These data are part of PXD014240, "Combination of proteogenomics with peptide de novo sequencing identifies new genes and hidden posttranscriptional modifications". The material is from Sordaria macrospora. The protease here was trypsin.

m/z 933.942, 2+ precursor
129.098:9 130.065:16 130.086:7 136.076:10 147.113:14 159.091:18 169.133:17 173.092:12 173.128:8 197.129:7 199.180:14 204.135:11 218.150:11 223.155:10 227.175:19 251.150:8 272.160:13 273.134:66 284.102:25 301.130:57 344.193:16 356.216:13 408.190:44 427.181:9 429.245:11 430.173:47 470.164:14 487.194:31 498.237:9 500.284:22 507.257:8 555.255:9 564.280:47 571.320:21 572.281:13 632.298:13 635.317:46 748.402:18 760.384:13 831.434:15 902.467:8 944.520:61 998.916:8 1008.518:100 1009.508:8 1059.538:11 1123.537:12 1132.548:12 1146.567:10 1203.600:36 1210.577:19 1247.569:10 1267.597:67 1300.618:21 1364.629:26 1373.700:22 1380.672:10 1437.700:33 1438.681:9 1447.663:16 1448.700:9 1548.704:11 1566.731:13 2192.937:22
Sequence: NWEGLGSDPYLAGVGM[Oxidation]GK
Reliability: firm
Mods: oxidation on M16
Formula: C82H123N21O27S
Calculated monoisotopic mass: 1865.8618 Da
Share of listed intensity explained: 67%
Bonds covered: 14 of 17
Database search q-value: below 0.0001
Species: Sordaria macrospora
Measured neutral mass: 1865.869 Da
Stretches of unproven order: N1-W2, P9-Y10, G15-M16
Fragment ions: 130.086 is y1-NH3, 136.076 is Imm-Y, 147.113 is y1, 159.091 is Imm-W, 204.135 is y2, 273.134 is a2, 284.102 is b2-NH3, 301.130 is b2, 344.193 is y4-CH4SO, 408.190 is y4, 430.173 is b3, 470.164 is b4-NH3, 487.194 is b4, 500.284 is y6-CH4SO, 507.257 is y5, 564.280 is y6, 571.320 is y7-CH4SO, 635.317 is y7, 748.402 is y8, 944.520 is y10-CH4SO, 1008.518 is y10, 1123.537 is y11, 1203.600 is y13-CH4SO, 1210.577 is y12, 1267.597 is y13, 1373.700 is y15-CH4SO, 1380.672 is y14, 1437.700 is y15, 1566.731 is y16